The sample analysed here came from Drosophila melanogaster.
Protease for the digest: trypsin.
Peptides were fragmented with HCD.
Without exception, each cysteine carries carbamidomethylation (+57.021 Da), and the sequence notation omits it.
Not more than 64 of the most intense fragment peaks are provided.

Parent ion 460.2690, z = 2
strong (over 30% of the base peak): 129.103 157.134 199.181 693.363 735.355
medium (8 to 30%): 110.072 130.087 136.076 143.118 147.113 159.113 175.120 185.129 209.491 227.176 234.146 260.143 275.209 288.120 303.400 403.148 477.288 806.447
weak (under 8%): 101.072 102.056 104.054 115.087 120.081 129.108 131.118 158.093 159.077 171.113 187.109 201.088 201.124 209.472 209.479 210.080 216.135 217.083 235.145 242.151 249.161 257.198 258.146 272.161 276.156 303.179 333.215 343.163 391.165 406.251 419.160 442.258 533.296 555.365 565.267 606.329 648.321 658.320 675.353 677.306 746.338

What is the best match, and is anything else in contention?
LISEAMKK
Estimated confidence: 0.99

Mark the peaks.
y6 at 693.363, a2 at 199.181, y1-H2O at 129.103, SEA internal at 288.120, y1 at 147.113, b2 at 227.176, y7 at 806.447, y2 at 275.209, y4 at 477.288, y1-NH3 at 130.087, MK internal at 260.143, y3 at 406.251, SEAM internal at 419.160, y5 at 606.329, SE internal at 217.083, IS internal at 201.124, EA internal at 201.088, y6-H2O at 675.353, immonium E at 102.056, y2-H2O at 257.198, immonium M at 104.054

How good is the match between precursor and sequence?
Expected m/z 460.2677; deviation +2.8 ppm.

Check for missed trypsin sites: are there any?
Cleavage was missed after K7, for a total of 1.